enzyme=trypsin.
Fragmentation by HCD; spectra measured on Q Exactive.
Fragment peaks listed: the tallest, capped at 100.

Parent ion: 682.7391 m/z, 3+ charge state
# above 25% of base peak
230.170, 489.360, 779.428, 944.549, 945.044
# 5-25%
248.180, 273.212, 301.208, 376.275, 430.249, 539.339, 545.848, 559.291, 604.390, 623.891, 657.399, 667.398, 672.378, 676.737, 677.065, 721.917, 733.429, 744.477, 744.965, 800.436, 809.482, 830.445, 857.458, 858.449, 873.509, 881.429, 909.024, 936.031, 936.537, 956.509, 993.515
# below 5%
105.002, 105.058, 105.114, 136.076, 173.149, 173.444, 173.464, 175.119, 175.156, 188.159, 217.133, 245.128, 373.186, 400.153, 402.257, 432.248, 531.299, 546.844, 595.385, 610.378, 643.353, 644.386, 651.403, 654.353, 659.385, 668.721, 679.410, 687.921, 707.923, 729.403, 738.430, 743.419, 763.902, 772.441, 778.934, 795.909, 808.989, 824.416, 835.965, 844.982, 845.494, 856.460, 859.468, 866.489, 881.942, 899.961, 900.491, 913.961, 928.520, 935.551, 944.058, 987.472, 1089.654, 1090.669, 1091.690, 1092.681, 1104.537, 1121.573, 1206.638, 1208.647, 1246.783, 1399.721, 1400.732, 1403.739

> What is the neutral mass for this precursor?
The neutral mass is 2045.195 Da, from (m/z − 1.00728) × 3.

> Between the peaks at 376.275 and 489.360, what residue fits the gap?
The difference is 113.085, which corresponds to leucine or isoleucine (L/I), residue mass 113.084.

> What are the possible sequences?
[+229.1629]-AEELQGVK[+229.1629]EDLK[+229.1629]
ID confidence: 99%

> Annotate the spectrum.
376.275 y1; 489.360 y2; 604.390 y3; 733.429 y4; 1090.669 y5; 545.848 y5^2; 595.385 y6^2; 1246.783 y7; 623.891 y7^2; 687.921 y8^2; 744.477 y9^2; 808.989 y10^2; 873.509 y11^2; 301.208 b1; 430.249 b2; 559.291 b3; 672.378 b4; 800.436 b5; 857.458 b6; 956.509 b7; 657.399 b8^2; 721.917 b9^2; 779.428 b10^2; 835.965 b11^2; 679.410 y8-NH3^2; 273.212 a1; 402.257 a2; 531.299 a3; 644.386 a4; 772.441 a5; 676.737 precursor-H2O^3; 677.065 precursor-NH3^3; 230.170 intact tag

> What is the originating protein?
Mitochondrial import inner membrane translocase subunit TIM44-2 (TIM44-2, Q5XF06), residues 76 to 87; the same sequence is also encoded elsewhere (other genes: 1).

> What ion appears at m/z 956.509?
Ion b7 is the peak at m/z 956.509: the first 7 residues (AEELQGV), charge 1+.

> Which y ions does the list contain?
y1, y2, y3, y4, y5, y6, y7, y8, y9, y10 and y11.